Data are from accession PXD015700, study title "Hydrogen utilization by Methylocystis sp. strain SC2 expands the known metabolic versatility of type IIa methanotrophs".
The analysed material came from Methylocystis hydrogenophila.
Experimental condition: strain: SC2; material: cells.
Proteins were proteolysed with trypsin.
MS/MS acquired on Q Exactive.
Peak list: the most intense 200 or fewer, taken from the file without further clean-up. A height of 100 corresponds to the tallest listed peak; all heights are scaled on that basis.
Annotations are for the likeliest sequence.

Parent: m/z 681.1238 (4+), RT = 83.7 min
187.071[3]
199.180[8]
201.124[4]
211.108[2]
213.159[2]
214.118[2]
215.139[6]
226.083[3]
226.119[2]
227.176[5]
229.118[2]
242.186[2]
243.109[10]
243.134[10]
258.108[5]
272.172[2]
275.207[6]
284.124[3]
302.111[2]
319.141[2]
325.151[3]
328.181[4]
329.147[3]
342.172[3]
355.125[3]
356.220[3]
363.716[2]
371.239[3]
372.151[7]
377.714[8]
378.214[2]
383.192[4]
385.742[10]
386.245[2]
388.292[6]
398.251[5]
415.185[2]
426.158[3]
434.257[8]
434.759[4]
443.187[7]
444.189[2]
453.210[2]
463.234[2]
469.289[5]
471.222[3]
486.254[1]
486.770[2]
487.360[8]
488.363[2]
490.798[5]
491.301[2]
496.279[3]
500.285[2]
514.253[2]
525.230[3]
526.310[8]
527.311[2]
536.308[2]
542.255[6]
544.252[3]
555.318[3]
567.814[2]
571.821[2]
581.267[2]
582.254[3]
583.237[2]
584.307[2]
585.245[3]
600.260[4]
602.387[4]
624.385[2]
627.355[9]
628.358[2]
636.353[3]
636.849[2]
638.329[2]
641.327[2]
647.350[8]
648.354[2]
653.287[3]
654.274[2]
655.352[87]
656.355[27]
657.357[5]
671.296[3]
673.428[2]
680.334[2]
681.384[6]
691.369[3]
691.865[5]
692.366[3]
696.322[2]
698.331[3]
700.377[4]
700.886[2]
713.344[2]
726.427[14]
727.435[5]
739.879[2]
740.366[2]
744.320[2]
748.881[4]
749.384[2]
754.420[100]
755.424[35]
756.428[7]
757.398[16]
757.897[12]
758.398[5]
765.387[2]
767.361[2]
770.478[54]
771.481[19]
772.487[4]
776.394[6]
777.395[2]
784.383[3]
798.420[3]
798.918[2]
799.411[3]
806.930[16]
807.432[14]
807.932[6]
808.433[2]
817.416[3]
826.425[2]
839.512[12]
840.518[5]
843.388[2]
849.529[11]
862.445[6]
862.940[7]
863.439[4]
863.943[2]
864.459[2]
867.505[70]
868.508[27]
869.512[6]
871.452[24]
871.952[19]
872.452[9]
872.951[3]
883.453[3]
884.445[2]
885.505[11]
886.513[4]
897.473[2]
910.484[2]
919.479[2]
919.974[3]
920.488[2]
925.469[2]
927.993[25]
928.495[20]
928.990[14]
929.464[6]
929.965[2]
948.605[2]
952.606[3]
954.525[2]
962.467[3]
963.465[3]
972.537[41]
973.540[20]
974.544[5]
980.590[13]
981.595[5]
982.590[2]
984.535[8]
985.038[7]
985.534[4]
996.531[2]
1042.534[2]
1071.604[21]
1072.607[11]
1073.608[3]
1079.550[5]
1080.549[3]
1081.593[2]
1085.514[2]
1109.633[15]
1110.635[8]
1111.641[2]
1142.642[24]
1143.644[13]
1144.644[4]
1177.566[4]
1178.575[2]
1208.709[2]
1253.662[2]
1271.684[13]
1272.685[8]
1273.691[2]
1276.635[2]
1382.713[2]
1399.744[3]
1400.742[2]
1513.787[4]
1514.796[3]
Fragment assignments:
* 275.207 = y2 +KK
* 388.292 = y3 +L
* 487.360 = y4 +V
* 602.387 = y5 +D
* 673.428 = y6 +A
* 770.478 = y7 +P
* 385.742 = y7^2
* 885.505 = y8 +D
* 972.537 = y9 +S
* 486.770 = y9^2
* 1071.604 = y10 +V
* 536.308 = y10^2
* 1142.642 = y11 +A
* 571.821 = y11^2
* 1271.684 = y12 +E
* 1399.744 = y13 +Q
* 700.377 = y13^2
* 1513.787 = y14 +N
* 757.398 = y14^2
* 806.930 = y15^2 +V
* 871.452 = y16^2 +E
* 927.993 = y17^2 +L
* 984.535 = y18^2 +L
* 398.251 = b3 +RLQ
* 469.289 = b4 +A
* 526.310 = b5 +G
* 655.352 = b6 +E
* 328.181 = b6^2
* 754.420 = b7 +V
* 377.714 = b7^2
* 867.505 = b8 +L
* 434.257 = b8^2
* 980.590 = b9 +L
* 490.798 = b9^2
* 1109.633 = b10 +E
* 555.318 = b10^2
* 1208.709 = b11 +V
* 954.525 = y9-H2O
* 1382.713 = y13-NH3
* 691.369 = y13-H2O^2
* 691.865 = y13-NH3^2
* 748.881 = y14-NH3^2
* 798.420 = y15-NH3^2
* 862.445 = y16-H2O^2
* 919.479 = y17-NH3^2
* 638.329 = b6-NH3
* 910.484 = b17-NH3^2
* 627.355 = a6
* 726.427 = a7
* 839.512 = a8
* 187.071 = internal-GE
* 199.180 = internal-LL-CO
* 201.124 = internal-EV-CO
* 211.108 = internal-EV-H2O
* 213.159 = internal-VL
* 214.118 = internal-VN
* 215.139 = internal-LE-CO
* 227.176 = internal-LL
* 229.118 = internal-EV
* 242.186 = internal-LK
* 243.109 = internal-NQ
* 243.134 = internal-LE
* 258.108 = internal-QE
* 284.124 = internal-DPA
* 329.147 = internal-QEA
* 356.220 = internal-LLE
* 372.151 = internal-NQE
* 383.192 = internal-PADV
* 443.187 = internal-NQEA
* 471.222 = internal-EVNQ
* 496.279 = internal-PADVL
* 378.214 = b7^2 isotope
* 386.245 = y7^2 isotope
* 434.759 = b8^2 isotope
* 444.189 = internal-NQEA isotope
* 488.363 = y4 isotope
* 491.301 = b9^2 isotope
* 527.311 = b5 isotope
* 628.358 = a6 isotope
* 656.355 = b6 isotope
* 657.357 = b6 2nd isotope
* 692.366 = y13-NH3^2 isotope
* 727.435 = a7 isotope
* 749.384 = y14-NH3^2 isotope
* 755.424 = b7 isotope
* 756.428 = b7 2nd isotope
* 757.897 = y14^2 isotope
* 758.398 = y14^2 2nd isotope
* 771.481 = y7 isotope
* 772.487 = y7 2nd isotope
* 798.918 = y15-NH3^2 isotope
* 807.432 = y15^2 isotope
* 807.932 = y15^2 2nd isotope
* 808.433 = y15^2 3rd isotope
* 840.518 = a8 isotope
* 862.940 = y16-H2O^2 isotope
* 863.439 = y16-H2O^2 2nd isotope
* 863.943 = y16-H2O^2 3rd isotope
* 868.508 = b8 isotope
* 869.512 = b8 2nd isotope
* 871.952 = y16^2 isotope
* 872.452 = y16^2 2nd isotope
* 872.951 = y16^2 3rd isotope
* 886.513 = y8 isotope
* 919.974 = y17-NH3^2 isotope
* 928.495 = y17^2 isotope
* 928.990 = y17^2 2nd isotope
* 973.540 = y9 isotope
* 974.544 = y9 2nd isotope
* 981.595 = b9 isotope
* 982.590 = b9 2nd isotope
* 985.038 = y18^2 isotope
* 985.534 = y18^2 2nd isotope
* 1072.607 = y10 isotope
* 1073.608 = y10 2nd isotope
* 1110.635 = b10 isotope
* 1111.641 = b10 2nd isotope
* 1143.644 = y11 isotope
* 1144.644 = y11 2nd isotope
* 1272.685 = y12 isotope
* 1273.691 = y12 2nd isotope
* 1400.742 = y13 isotope
* 1514.796 = y14 isotope
Top hit: RLQAGEVLLEVNQEAVSDPADVLKK
ID confidence: 0.99
Modifications: none | Calculated monoisotopic mass: 2720.4709 Da | Mass error: -1.7 ppm | Backbone bonds with an ion: 21 of 24 | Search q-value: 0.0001